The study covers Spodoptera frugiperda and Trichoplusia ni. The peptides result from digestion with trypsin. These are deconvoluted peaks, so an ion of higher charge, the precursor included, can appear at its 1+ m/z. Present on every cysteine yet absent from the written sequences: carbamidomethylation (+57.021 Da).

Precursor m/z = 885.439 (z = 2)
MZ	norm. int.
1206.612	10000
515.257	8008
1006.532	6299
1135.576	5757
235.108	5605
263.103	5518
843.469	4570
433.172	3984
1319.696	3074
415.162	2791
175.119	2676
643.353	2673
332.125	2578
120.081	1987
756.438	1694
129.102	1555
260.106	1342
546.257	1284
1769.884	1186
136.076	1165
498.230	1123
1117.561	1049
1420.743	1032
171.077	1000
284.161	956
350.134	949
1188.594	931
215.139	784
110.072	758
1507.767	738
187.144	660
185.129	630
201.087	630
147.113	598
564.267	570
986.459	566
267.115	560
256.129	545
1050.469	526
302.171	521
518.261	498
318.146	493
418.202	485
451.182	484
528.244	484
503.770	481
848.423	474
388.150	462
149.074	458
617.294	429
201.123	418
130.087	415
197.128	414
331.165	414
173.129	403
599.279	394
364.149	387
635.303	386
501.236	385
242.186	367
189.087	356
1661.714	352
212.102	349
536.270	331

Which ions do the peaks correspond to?
  175.119 y1 +R
  418.202 y3 +NE
  515.257 y4 +P
  643.353 y5 +K
  756.438 y6 +L
  843.469 y7 +S
  1006.532 y8 +Y
  503.770 y8++
  1135.576 y9 +E
  1206.612 y10 +A
  1319.696 y11 +L
  1420.743 y12 +T
  1507.767 y13 +S
  263.103 b2 +DF
  350.134 b3 +S
  451.182 b4 +T
  564.267 b5 +L
  635.303 b6 +A
  498.230 y4-NH3
  1117.561 y9-H2O
  1188.594 y10-H2O
  332.125 b3-H2O
  433.172 b4-H2O
  546.257 b5-H2O
  617.294 b6-H2O
  235.108 a2
  536.270 a5
  171.077 internal-ST-H2O
  173.129 internal-SL-CO
  185.129 internal-LA
  187.144 internal-TL-CO
  189.087 internal-ST
  197.128 internal-TL-H2O
  201.087 internal-AE
  201.123 internal-SL
  212.102 internal-PN
  215.139 internal-TL
  242.186 internal-LK
  284.161 internal-STL-H2O
  302.171 internal-STL
  364.149 internal-AEY
  120.081 immonium F
  136.076 immonium Y

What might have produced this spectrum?
DFSTLAEYSLKPNER
Posterior probability: 0.99
Close rivals: nothing close